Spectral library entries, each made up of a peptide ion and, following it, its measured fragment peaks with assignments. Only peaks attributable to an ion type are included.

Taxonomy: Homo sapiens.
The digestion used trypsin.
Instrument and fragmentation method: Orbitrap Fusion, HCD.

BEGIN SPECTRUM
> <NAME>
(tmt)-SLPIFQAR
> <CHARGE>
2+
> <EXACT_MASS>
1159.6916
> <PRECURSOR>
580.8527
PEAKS
120.081(100)[imm. F] 158.092(22)[y1-NH3]
175.119(75)[y1] 183.149(12)[internal LP-CO]
211.144(8)[internal LP] 230.170(81)[intact tag]
246.156(8)[y2] 276.133(17)[internal FQ]
289.207(14)[a1] 317.201(57)[b1]
358.211(10)[internal PIF] 402.290(17)[a2]
412.276(6)[b2-H2O] 430.286(70)[b2]
504.256(6)[y4-NH3] 521.279(8)[y4]
527.335(6)[b3] 612.422(17)[a4]
640.420(59)[b4] 714.391(10)[y6-NH3]
731.419(50)[y6] 787.493(20)[b5]
844.498(14)[y7] 915.551(8)[b6]
END SPECTRUM
Match confidence: very high, 99%

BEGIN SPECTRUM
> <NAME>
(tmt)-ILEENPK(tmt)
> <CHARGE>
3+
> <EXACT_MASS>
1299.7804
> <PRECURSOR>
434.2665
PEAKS
230.170(91)[intact tag] 237.167(36)[y2++]
315.258(16)[a1] 343.254(45)[b1]
376.275(100)[y1] 456.338(39)[b2]
473.327(63)[y2] 585.378(37)[b3]
686.423(7)[a4] 714.426(16)[b4]
828.472(4)[b5]
END SPECTRUM
Match confidence: high, 95%

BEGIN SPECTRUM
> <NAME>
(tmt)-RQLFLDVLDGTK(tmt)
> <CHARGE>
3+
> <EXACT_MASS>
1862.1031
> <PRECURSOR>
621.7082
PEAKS
120.081(12)[imm. F] 229.118(2)[internal LD]
230.170(17)[intact tag] 257.670(3)[b2++]
314.210(4)[b3++] 376.184(1)[internal FLD]
376.275(13)[y1] 379.231(1)[b4-NH3++]
386.269(2)[b1] 387.744(6)[b4++]
444.286(5)[b5++] 477.321(6)[y2]
497.301(4)[b2-NH3] 501.799(100)[b6++]
514.331(2)[b2] 516.332(2)[y3-H2O]
534.344(31)[y3] 551.333(8)[b7++]
610.385(9)[b3-NH3] 627.408(3)[b3]
649.370(29)[y4] 665.387(9)[b9++]
757.457(6)[b4-NH3] 762.455(13)[y5]
774.481(4)[b4] 861.517(6)[y6]
887.569(2)[b5] 976.550(2)[y7]
985.561(8)[b6-NH3] 1002.593(21)[b6]
1101.662(3)[b7]
END SPECTRUM
Match confidence: very high, 99%

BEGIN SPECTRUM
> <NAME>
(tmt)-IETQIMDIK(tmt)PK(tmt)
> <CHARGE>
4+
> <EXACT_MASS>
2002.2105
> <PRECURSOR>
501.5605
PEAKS
230.170(100)[intact tag] 237.168(7)[y2++]
315.257(13)[a1] 343.254(25)[b1]
376.275(71)[y1] 415.795(14)[y3++]
444.302(8)[a2] 472.295(25)[b2]
472.339(27)[y4++] 473.330(67)[y2]
529.851(39)[y5++] 555.333(20)[b3-H2O]
573.344(25)[b3] 586.378(12)[internal DIK(tmt)]
595.371(41)[y6++] 651.909(13)[y7++]
673.402(15)[a4] 683.393(6)[b4-H2O]
701.403(51)[b4] 717.420(6)[internal MDIK(tmt)]
814.483(11)[b5]
END SPECTRUM
Match confidence: very high, 99%